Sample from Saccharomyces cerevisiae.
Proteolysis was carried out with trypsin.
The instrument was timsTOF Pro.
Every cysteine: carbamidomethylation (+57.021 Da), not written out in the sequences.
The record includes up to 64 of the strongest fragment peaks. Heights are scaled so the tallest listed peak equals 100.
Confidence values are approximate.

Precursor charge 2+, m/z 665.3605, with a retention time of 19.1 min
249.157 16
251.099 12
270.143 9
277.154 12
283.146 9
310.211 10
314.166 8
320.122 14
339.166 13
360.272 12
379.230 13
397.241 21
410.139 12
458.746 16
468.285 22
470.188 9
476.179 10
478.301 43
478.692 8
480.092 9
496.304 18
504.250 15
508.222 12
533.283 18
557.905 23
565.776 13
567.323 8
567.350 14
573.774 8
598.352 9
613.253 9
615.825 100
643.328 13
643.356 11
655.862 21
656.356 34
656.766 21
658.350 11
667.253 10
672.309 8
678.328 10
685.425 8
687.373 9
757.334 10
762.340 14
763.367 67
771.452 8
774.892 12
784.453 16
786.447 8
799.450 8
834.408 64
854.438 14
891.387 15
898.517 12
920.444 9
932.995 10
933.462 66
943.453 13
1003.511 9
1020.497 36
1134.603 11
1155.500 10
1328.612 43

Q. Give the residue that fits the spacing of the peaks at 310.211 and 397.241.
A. The distance between the peaks is 87.030, which fits the residue mass of serine (S), 87.032.

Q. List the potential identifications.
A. VPLSVATELMNR
Confidence: secure, 99%
Also possible: none

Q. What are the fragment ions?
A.
- 533.283: y4
- 763.367: y6
- 834.408: y7
- 615.825: y11^2
- 310.211: b3
- 397.241: b4
- 567.350: b6
- 379.230: b4-H2O
- 478.301: b5-H2O
- 656.356: precursor-H2O^2

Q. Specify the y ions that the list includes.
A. y4, y6, y7 and y11.

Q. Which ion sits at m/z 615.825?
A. m/z 615.825 = y11^2; the last 11 residues (PLSVATELMNR), charge 2+.

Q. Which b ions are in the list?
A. b3, b4 and b6.